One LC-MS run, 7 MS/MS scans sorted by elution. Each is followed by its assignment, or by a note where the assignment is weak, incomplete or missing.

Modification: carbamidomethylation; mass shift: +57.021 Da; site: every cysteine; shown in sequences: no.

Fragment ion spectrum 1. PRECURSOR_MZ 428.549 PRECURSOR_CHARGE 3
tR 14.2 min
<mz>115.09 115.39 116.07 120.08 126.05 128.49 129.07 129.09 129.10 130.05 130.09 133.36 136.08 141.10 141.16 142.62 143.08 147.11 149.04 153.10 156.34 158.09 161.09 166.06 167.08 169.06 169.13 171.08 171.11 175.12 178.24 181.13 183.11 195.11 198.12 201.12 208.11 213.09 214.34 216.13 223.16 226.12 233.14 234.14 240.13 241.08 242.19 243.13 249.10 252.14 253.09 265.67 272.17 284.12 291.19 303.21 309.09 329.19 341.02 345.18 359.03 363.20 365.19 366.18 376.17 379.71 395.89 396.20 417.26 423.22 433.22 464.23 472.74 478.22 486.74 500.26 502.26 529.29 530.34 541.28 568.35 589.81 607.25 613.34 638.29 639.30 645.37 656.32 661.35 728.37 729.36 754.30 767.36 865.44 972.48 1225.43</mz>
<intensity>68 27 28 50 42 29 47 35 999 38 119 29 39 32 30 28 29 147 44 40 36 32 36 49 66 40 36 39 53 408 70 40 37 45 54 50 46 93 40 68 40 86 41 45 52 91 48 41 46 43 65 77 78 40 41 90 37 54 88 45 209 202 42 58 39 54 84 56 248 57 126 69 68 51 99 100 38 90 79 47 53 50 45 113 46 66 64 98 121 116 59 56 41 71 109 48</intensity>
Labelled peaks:
ion	m/z
y1 +R	175.12
y2 +K	303.21
y3 +N	417.26
y4 +I	530.34
y4++	265.67
y5 +D	645.37
b2 +KI	242.19
b6	754.30
y1-NH3	158.09
y8-H3PO4++	472.74
y9-H3PO4++	529.29
b6-H3PO4	656.32
prec-H3PO4+++	395.89
First choice: KIS(ph)TEDINKR (prob. 65%); or KIST(ph)EDINKR (prob. 30%)
Localization is not certain.
Likely also present: SKEEQELHDIHSTR, charge 4, m/z 427.96; its peaks: b2 216.13, b3 345.18, y3 363.20, y4 500.26, y5 613.34, y6 728.37

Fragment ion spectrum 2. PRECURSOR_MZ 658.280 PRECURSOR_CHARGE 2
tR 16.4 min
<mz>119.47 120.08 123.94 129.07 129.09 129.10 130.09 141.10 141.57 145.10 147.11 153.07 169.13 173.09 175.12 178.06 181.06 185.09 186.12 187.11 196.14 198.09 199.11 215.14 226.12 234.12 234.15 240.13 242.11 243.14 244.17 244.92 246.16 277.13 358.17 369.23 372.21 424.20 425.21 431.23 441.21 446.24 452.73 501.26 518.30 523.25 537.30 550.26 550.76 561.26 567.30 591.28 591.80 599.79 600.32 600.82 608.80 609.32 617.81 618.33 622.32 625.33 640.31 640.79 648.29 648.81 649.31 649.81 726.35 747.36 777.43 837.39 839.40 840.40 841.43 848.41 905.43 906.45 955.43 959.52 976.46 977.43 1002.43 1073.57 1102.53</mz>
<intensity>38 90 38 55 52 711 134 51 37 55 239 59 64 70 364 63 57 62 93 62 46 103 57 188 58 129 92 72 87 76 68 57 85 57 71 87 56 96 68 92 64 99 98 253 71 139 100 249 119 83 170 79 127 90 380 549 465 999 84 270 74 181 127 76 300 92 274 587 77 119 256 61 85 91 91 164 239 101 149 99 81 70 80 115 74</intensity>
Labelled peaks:
ion	m/z
y1 +R	175.12
y2 +A	246.16
y4 +AE	446.24
y5 +D	561.26
y6 +S	648.29
y7 +V	747.36
y8 +T	848.41
y9 +G	905.43
y10 +A	976.46
b2 +TA	173.09
y3-NH3	358.17
b3-H3PO4	242.11
a2	145.10
First choice: TAS(ph)AGTVSDAEAR (prob. 95%)
Formula: C48H83N16O25P
Explained intensity: 15%
Stretches of unproven order: T1-A2, A10-E11

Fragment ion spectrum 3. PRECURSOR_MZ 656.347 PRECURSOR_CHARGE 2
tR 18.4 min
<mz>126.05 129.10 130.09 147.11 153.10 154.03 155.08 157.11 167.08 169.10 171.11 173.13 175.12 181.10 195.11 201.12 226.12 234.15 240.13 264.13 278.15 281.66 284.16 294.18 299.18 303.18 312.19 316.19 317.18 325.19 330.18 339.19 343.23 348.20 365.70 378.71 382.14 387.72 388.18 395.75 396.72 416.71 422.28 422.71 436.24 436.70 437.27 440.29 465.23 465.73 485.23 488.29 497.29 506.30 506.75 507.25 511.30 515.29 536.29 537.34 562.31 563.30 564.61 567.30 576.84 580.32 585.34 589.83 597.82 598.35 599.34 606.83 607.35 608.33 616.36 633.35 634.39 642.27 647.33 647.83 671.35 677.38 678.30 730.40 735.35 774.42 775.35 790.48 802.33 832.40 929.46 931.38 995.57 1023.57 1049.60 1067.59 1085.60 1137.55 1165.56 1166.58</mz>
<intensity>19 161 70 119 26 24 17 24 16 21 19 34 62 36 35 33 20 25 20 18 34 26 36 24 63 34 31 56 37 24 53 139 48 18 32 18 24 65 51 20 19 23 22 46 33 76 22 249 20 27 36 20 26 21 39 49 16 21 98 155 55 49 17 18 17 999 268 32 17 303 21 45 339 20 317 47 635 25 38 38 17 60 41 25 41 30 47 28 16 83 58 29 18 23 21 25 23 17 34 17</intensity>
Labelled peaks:
ion	m/z
y1 +K	147.11
y3 +PV	343.23
y4 +P	440.29
y5 +P	537.34
y6 +P	634.39
y9++ +PTT(ph)	507.25
b3 +RAA	299.18
b5 +PT	497.29
b6 +T(ph)	678.30
b7 +P	775.35
b7++	388.18
b8++ +P	436.70
b9++ +P	485.23
b11 +PV	1165.56
y1-H2O	129.10
y1-NH3	130.09
y4-H2O	422.28
b6-H3PO4	580.32
b7-H3PO4	677.38
b7-H3PO4++	339.19
b8-H3PO4	774.42
b8-H3PO4++	387.72
b9-H3PO4++	436.24
b11-H3PO4	1067.59
prec-H3PO4++	607.35
prec-H2O++	647.33
prec-NH3++	647.83
internal-AP	169.10
internal-PP	195.11
internal-AAP	240.13
internal-PPV	294.18
internal-PPPPV	488.29
First choice: RAAPTT(ph)PPPPVK (prob. 95%); or RAAPT(ph)TPPPPVK (prob. 5%)
Localization is not certain.
Formula: C56H95N16O18P
Explained intensity: 57%
Stretches of unproven order: R1-A3, P4-T5, P10-V11

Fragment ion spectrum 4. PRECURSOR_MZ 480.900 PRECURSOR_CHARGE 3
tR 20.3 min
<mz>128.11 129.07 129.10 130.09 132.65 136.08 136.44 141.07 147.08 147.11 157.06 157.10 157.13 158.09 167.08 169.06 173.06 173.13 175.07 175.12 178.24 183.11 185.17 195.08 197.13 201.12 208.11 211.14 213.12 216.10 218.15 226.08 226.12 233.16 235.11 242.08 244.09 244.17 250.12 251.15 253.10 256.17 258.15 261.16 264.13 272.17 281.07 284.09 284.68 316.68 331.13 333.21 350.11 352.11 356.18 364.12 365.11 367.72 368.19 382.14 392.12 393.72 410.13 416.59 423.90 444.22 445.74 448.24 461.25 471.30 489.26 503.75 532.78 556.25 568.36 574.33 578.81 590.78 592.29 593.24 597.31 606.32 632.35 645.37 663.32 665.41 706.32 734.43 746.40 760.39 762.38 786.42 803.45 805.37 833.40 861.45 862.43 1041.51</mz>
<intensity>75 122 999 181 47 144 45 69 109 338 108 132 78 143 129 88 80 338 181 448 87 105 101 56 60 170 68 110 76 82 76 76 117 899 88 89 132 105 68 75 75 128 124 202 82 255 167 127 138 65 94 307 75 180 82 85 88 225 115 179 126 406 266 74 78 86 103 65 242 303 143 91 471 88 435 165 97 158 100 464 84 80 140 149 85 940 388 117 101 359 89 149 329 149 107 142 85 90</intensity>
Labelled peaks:
ion	m/z
y1 +R	175.12
y4 +PAK	471.30
y5 +P	568.36
y5++	284.68
y6 +P	665.41
y6++	333.21
y11++	590.78
b2 +LF	261.16
y1-NH3	158.09
y7-H3PO4	734.43
y7-H3PO4++	367.72
a2	233.16
First choice: LFSSSSS(ph)PPPAKR (prob. 95%)
Formula: C60H98N17O22P
Explained intensity: 26%
Stretches of unproven order: L1-F2, S3-S7, P10-K12

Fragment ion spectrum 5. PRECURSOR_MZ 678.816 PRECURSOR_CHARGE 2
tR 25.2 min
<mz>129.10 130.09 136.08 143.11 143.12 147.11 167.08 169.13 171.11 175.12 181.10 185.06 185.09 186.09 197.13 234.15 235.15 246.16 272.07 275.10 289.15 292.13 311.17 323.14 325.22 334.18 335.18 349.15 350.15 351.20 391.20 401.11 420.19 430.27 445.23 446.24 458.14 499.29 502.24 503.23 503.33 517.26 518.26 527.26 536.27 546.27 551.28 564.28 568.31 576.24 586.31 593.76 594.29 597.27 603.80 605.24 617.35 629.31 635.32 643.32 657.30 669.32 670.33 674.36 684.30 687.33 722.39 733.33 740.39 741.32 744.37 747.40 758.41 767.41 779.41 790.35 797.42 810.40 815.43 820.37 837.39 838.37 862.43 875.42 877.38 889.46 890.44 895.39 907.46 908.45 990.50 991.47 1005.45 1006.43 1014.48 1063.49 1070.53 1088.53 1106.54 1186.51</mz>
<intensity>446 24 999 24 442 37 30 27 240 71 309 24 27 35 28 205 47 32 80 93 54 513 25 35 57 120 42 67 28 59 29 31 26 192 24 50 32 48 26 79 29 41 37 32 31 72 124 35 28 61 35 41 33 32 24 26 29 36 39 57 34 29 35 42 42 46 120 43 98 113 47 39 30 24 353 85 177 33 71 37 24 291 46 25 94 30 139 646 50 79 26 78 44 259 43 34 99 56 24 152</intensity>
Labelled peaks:
ion	m/z
y2 +KS	234.15
y4 +PV	430.27
y5 +S(ph)	597.27
y6 +S	684.30
y7 +G	741.32
y8 +P	838.37
y9 +G	895.39
y11 +YQ	1186.51
y11++	593.76
b2 +AV	171.11
b3 +Y	334.18
y5-H3PO4	499.29
y8-H3PO4	740.39
y8-H2O	820.37
y9-H3PO4	797.42
y9-H2O	877.38
y10-H2O	1005.45
y10-NH3	1006.43
y10-H2O++	503.23
y11-H3PO4	1088.53
a2	143.12
internal-PV-CO	169.13
internal-QG	186.09
internal-PV	197.13
internal-YQ	292.13
internal-PVK	325.22
internal-YQG	349.15
internal-VYQ	391.20
internal-PGSS(ph)PV	605.24
imm Y	136.08
First choice: AVYQGPGSS(ph)PVKS (prob. 98%)
Formula: C56H90N15O22P
Explained intensity: 56%
Stretches of unproven order: A1-V2, P10-V11, K12-S13

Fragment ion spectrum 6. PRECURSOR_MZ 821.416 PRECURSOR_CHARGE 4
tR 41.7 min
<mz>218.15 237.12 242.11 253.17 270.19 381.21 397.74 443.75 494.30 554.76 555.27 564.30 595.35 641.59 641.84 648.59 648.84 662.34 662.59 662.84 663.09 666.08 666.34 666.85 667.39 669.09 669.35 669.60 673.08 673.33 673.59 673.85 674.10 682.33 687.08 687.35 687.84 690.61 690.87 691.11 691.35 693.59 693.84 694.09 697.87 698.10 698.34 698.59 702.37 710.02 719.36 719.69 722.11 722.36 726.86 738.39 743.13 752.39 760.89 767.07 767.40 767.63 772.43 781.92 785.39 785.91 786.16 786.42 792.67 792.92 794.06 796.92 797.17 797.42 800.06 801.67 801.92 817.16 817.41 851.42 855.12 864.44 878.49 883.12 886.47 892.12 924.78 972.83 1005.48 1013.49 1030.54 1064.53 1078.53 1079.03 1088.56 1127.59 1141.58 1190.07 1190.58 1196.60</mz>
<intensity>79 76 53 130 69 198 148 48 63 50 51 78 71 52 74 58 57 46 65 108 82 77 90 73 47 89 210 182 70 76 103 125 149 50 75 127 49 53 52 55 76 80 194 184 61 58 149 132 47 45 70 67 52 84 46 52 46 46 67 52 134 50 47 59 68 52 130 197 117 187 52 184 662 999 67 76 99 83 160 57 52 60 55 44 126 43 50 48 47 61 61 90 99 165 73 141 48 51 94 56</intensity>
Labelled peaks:
ion	m/z
y2 +AK	218.15
y3 +Y	381.21
y4 +I	494.30
y5 +T	595.35
y8 +PGH	886.47
y8++	443.75
y10 +GS	1030.54
y11 +P	1127.59
y11++	564.30
b2 +LR	270.19
b9++	554.76
b19++	1078.53
b19+++	719.36
b2-NH3	253.17
b7-H3PO4++	397.74
b22-H2O++	1190.07
b22-NH3++	1190.58
prec-H3PO4++++	796.92
prec-NH3++++	817.16
internal-PGS	242.11
b9++ isotope	555.27
prec-H3PO4++++ isotope	797.17
prec-H3PO4++++ 2nd isotope	797.42
prec-NH3++++ isotope	817.41
b19++ isotope	1079.03
First choice: LRPTRTS(ph)SESIYSRPGSSIPGSPGHTIYAK (prob. 40%); or LRPT(ph)RTSSESIYSRPGSSIPGSPGHTIYAK (prob. 15%); or LRPTRT(ph)SSESIYSRPGSSIPGSPGHTIYAK (prob. 15%); or LRPTRTSS(ph)ESIYSRPGSSIPGSPGHTIYAK (prob. 5%); or another sequence or form (prob. 25%)
Localization is not certain.

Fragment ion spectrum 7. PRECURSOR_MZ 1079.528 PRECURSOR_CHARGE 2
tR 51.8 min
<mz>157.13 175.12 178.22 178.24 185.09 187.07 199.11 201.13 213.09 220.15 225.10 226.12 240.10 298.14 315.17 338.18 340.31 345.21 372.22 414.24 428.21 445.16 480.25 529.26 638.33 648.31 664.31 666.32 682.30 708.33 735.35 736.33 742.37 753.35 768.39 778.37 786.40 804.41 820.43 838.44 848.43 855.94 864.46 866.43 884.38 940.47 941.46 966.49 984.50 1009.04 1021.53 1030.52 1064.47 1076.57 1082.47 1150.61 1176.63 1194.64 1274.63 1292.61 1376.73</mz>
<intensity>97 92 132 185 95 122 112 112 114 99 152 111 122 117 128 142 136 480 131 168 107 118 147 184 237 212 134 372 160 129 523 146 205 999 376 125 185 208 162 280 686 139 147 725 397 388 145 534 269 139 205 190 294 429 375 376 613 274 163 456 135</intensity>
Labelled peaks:
ion	m/z
y3 +PTK	345.21
y8	884.38
y10 +PT	1082.47
y12 +PL	1292.61
b5	529.26
b6 +H	666.32
b7 +S	753.35
b8 +L	866.43
b10 +PL	1076.57
y4-H3PO4	414.24
y8-H3PO4	786.40
y10-H3PO4	984.50
y10-H2O	1064.47
y12-H3PO4	1194.64
y12-H2O	1274.63
b6-H2O	648.31
b7-H2O	735.35
b7-NH3	736.33
b8-H2O	848.43
a2	157.13
a6	638.33
prec-H3PO4++	1030.52
internal-PS	185.09
internal-PT	199.11
internal-SL	201.13
internal-SH	225.10
internal-HSL	338.18
First choice: ALEQSHSLPLPTPSSTS(ph)PTK (prob. 80%); or ALEQSHSLPLPTPSS(ph)TSPTK (prob. 5%); or another sequence or form (prob. 15%)
Localization is not certain.

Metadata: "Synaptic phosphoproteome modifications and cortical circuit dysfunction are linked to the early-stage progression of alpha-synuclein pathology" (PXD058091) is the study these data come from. This one is from Mus musculus. Conditions of this sample: strain: C57; material: sensorimotor cortex homogenate; treatment: monomeric alpha-synuclein (control); time: 3 months post-injection; extract: phosphopeptide enrichment (PolyMAC). The protease used was trypsin. The instrument in this experiment was Orbitrap Fusion Lumos; ions were fragmented by HCD.